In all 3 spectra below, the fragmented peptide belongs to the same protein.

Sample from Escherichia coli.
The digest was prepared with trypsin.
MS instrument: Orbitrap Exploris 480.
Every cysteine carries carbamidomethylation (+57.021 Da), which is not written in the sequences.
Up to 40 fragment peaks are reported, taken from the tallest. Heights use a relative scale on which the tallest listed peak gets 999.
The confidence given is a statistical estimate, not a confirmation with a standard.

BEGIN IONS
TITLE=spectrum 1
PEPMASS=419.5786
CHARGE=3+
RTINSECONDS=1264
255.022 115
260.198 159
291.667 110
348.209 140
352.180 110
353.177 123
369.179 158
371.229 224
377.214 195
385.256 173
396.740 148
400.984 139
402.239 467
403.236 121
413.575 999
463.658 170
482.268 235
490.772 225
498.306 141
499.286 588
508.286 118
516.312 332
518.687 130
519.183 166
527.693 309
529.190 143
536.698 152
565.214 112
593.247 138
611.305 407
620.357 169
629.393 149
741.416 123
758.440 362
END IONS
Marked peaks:
| m/z | ion |
|---|---|
| 260.198 | y2 |
| 353.177 | b3-H2O |
| 371.229 | y3-NH3 |
| 413.575 | precursor-H2O^3+ |
| 482.268 | b4-NH3 |
| 499.286 | b4 |
| 508.286 | y8^2+ |
| 516.312 | y4 |
| 611.305 | b5-NH3 |
| 629.393 | y5 |
| 741.416 | b6 |
| 758.440 | y6 |
Shortlist:
1. QLEKELQQLK: 0.99

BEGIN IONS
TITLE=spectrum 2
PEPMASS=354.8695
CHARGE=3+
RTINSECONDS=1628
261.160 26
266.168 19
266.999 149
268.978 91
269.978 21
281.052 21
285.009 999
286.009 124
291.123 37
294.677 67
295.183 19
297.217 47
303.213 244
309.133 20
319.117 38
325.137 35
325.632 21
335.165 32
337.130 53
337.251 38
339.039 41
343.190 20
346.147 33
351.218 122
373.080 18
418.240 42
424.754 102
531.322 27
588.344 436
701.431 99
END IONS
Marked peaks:
| m/z | ion |
|---|---|
| 266.168 | y4^2+ |
| 294.677 | y5^2+ |
| 303.213 | y2 |
| 351.218 | y6^2+ |
| 418.240 | y3 |
| 424.754 | y7^2+ |
| 531.322 | y4 |
| 588.344 | y5 |
| 701.431 | y6 |
Shortlist:
1. DVFLGLDKR: 0.99

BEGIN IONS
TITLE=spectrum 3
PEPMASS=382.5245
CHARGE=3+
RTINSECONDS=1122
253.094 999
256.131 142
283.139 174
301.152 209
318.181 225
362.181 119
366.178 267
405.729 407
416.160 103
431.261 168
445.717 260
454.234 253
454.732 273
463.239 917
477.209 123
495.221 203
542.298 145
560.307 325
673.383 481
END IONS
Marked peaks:
| m/z | ion |
|---|---|
| 253.094 | int. DH |
| 301.152 | y3-NH3 |
| 318.181 | y3 |
| 366.178 | int. DHL |
| 405.729 | y7^2+ |
| 416.160 | int. YDH |
| 431.261 | y4 |
| 454.234 | y8-H2O^2+ |
| 454.732 | y8-NH3^2+ |
| 463.239 | y8^2+ |
| 495.221 | int. DHLE |
| 542.298 | y5-H2O |
| 560.307 | y5 |
| 673.383 | y6 |
Shortlist:
1. GYDHLELNGK: 0.99

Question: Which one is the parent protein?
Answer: Alanine--tRNA ligase (alaS, Q8X3W8).

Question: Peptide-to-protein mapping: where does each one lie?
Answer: DVFLGLDKR (49-57), GYDHLELNGK (460-469), QLEKELQQLK (741-750).

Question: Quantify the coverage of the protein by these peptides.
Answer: 3% of the sequence (29 out of 876 residues).